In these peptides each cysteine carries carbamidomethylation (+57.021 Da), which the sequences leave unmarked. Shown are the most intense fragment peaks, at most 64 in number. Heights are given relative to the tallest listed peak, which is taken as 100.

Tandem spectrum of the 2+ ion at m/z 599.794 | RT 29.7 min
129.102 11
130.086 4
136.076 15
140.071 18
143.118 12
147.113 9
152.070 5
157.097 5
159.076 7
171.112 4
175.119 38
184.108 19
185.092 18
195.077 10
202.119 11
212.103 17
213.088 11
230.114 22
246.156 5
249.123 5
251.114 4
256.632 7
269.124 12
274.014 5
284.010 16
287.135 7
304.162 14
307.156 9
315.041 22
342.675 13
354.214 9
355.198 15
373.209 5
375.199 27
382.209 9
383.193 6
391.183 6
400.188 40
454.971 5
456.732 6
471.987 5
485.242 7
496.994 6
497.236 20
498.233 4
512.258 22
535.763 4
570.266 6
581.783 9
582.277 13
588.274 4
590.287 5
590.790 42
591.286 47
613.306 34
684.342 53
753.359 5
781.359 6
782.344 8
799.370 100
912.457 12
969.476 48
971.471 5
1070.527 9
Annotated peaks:
175.119 y1 +R
304.162 y2 +E
375.199 y3 +A
512.258 y4 +H
613.306 y5 +T
307.156 y5++
684.342 y6 +A
342.675 y6++
799.370 y7 +D
400.188 y7++
912.457 y8 +L
456.732 y8++
969.476 y9 +G
485.242 y9++
1070.527 y10 +T
535.763 y10++
230.114 b2 +QT
287.135 b3 +G
781.359 y7-H2O
782.344 y7-NH3
391.183 y7-H2O++
212.103 b2-H2O
213.088 b2-NH3
269.124 b3-H2O
382.209 b4-H2O
383.193 b4-NH3
497.236 b5-H2O
202.119 a2
590.790 prec-H2O++
591.286 prec-NH3++
143.118 internal GL-CO
159.076 internal TG
171.112 internal GL
Best candidate: QTGLDATHAER
Confidence: 0.99
Modifications: none; Chemical formula: C48H79N17O19; Monoisotopic mass: 1197.5738 Da; Explained intensity: 71%; Bond coverage: 10 of 10; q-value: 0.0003; Protein match: Alpha-crystallin A chain (CRYAA, P02489); Protein positions: 147-157; Taxon: Homo sapiens; Precursor neutral mass: 1197.573 Da; Residues whose order the peaks leave open: none

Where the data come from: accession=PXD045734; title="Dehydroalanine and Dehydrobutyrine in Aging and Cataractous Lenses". Species of origin: Homo sapiens. Sample details: material: lens fiber cells; extract: urea-insoluble fraction; lens region: outer nucleus. Peptides were produced with trypsin as the protease. Mass spectrometer Q Exactive, fragmentation HCD.